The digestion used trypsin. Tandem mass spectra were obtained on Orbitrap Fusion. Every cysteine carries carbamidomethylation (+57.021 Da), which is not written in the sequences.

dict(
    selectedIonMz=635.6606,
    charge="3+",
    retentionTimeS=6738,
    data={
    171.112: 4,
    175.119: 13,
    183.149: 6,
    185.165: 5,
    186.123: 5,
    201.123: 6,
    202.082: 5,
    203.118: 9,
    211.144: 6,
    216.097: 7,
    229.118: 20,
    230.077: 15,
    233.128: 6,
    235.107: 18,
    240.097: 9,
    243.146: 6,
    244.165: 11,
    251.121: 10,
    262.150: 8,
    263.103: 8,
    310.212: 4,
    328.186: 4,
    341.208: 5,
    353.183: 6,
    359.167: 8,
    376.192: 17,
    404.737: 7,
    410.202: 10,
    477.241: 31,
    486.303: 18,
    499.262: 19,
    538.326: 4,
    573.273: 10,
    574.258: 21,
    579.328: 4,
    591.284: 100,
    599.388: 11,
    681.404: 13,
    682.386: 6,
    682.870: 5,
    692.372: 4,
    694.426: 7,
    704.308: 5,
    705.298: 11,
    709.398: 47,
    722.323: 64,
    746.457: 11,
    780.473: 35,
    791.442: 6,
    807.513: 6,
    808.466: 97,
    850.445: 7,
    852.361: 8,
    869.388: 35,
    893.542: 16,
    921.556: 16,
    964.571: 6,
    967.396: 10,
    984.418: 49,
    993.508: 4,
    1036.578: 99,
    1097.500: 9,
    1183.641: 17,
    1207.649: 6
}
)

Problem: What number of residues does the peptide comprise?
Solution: Residues: 16.

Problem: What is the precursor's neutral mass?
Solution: Result 1903.960 Da; calc: (m/z − 1.00728) × 3.

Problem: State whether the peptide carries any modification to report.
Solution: No, none.

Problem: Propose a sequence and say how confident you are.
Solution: DNIRPLVIDFMNTNSR
P(correct): 99%

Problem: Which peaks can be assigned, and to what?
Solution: 175.119 y1; 183.149 int. PL-CO; 201.123 int. ID-CO; 202.082 a2; 211.144 int. PL; 216.097 int. NT; 229.118 int. ID; 230.077 b2; 235.107 int. DF-CO; 262.150 y2; 263.103 int. DF; 310.212 int. PLV; 328.186 int. VID; 359.167 y3-NH3; 376.192 y3; 404.737 b7^2; 477.241 y4; 499.262 b4; 538.326 int. PLVID; 573.273 y5-H2O; 574.258 y5-NH3; 591.284 y5; 681.404 a6; 692.372 b6-NH3; 704.308 y6-H2O; 705.298 y6-NH3; 709.398 b6; 722.323 y6; 780.473 a7; 791.442 b7-NH3; 808.466 b7; 852.361 y7-NH3; 869.388 y7; 921.556 b8; 967.396 y8-NH3; 984.418 y8; 1036.578 b9; 1097.500 y9; 1183.641 b10
Probably co-isolated: QQLGLGVGDAAFFLGGKPK, 3+, precursor 635.02. Ions: 244.165 y2; 486.303 y5; 599.388 y6; 746.457 y7; 1207.649 y12